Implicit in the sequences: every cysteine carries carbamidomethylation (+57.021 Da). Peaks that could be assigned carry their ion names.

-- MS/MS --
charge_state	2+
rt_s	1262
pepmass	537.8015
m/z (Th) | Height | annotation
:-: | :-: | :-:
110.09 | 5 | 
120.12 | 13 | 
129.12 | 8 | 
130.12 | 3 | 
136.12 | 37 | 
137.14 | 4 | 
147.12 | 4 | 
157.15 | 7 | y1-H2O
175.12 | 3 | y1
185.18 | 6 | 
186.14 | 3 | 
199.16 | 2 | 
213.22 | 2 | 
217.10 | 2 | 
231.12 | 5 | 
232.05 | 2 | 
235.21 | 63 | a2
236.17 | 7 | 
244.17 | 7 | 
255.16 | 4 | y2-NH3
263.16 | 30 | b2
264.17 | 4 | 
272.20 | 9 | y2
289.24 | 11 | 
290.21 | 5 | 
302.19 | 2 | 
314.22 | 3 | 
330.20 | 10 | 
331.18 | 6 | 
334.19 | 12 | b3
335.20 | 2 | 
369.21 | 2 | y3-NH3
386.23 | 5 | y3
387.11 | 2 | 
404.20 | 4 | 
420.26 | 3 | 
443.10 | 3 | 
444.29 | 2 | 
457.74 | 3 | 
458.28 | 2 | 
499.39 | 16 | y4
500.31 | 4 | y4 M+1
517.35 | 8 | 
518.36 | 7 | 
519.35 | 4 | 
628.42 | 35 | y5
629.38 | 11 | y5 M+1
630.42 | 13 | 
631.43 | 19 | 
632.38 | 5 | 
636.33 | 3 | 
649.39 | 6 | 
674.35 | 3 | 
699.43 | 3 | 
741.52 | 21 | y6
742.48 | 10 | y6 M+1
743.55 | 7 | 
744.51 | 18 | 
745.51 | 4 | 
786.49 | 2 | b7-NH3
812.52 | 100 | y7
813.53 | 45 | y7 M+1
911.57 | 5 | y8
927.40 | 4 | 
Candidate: YVAIEINPR (prob. 0.99)
Modifications: none | Chemical formula: C49H79N13O14 | Theoretical neutral mass: 1073.5869 Da | Backbone bonds with an ion: 8 of 8 | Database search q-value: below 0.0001 | Source protein: Carbamoyl phosphate synthase arginine-specific large chain (Nmar_1085, A9A4K3) | Position in protein: 294-302 | Protein's organism: Nitrosopumilus maritimus | Precursor neutral mass: 1073.588 Da

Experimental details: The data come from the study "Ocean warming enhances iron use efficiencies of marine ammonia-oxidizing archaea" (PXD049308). Species: Nitrosopumilus maritimus SCM1. Sample details: strain: SCM1; material: whole cells; medium: trace metal clean medium with 1 mM ammonia. Digestion: trypsin. For these measurements the instrument was Orbitrap Fusion. MS2 resolution: low (0.5 m/z tolerance).